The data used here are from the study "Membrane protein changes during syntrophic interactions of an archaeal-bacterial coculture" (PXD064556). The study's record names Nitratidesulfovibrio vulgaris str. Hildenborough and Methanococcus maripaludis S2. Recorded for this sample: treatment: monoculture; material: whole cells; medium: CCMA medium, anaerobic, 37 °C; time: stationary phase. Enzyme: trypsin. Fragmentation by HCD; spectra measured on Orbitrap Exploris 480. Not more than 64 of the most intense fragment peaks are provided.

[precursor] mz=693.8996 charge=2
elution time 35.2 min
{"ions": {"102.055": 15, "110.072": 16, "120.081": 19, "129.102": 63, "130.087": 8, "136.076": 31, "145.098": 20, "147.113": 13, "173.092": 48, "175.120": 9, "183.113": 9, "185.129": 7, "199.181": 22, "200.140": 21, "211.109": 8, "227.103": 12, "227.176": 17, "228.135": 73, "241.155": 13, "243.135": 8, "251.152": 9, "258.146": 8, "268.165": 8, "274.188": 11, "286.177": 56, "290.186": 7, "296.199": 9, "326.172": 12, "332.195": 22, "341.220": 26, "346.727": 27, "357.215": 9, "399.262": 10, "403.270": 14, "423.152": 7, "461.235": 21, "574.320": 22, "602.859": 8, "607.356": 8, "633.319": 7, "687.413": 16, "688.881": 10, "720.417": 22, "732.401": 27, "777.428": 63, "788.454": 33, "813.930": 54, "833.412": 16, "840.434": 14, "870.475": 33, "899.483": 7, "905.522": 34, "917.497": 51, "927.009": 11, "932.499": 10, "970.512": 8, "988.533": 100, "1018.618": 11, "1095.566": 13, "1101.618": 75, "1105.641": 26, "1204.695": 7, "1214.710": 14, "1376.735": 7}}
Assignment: TAILAETLLEGGAK (prob. 99%)
Mass error: +5.8 ppm
Explained intensity: 44%
Cleavages seen: 9 of 13
Protein: S-inosyl-L-homocysteine hydrolase (ahcY, Q6LYR8)
Residues: 55-68
Organism: Methanococcus maripaludis
Residues whose order the peaks leave open: T1-A2, T7-L8, G11-A13
Fragment matches: 102.055 [imm. E] | 129.102 [y1-H2O] | 130.087 [y1-NH3] | 145.098 [a2] | 147.113 [y1] | 173.092 [b2] | 200.140 [y2-H2O] | 258.146 [y3-NH3] | 268.165 [b3-H2O] | 286.177 [b3] | 332.195 [y4] | 399.262 [b4] | 461.235 [y5] | 574.320 [y6] | 788.454 [y8] | 899.483 [y9-H2O] | 917.497 [y9] | 988.533 [y10] | 1101.618 [y11] | 1214.710 [y12]
Likely also present: INILYSGDVSLKGPSFTIR (3+), giving 175.120 [y1] | 228.135 [b2] | 341.220 [b3] | 777.428 [y7] | 905.522 [y8] | 1105.641 [y10]